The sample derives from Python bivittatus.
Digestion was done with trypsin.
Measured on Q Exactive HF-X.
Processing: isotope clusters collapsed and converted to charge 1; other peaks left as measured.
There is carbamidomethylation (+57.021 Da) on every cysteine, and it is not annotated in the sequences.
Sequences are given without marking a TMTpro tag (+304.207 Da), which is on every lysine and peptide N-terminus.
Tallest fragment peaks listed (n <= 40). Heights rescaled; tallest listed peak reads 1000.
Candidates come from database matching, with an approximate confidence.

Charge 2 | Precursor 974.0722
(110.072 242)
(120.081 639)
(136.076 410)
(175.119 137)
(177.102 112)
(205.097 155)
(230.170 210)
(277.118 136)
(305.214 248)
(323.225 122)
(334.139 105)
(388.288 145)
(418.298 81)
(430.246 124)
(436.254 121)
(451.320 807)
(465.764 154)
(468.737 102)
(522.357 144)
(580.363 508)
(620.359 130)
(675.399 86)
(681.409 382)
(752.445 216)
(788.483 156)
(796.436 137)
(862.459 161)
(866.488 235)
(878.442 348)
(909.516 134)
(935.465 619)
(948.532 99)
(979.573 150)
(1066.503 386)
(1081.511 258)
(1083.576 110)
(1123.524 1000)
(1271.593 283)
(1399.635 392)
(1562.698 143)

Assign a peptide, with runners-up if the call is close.
MVNFLLQQFAK
Reliability: firm

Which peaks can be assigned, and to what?
120.081 -> Imm-F | 305.214 -> whole tag | 436.254 -> b1 | 451.320 -> y1 | 522.357 -> y2 | 796.436 -> b4 | 909.516 -> b5

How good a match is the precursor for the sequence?
The calculated m/z comes out at 974.0727, for an error of -0.5 ppm.

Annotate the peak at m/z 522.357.
That's y2 at m/z 522.357, in other words the last 2 residues (AK), charge 1+.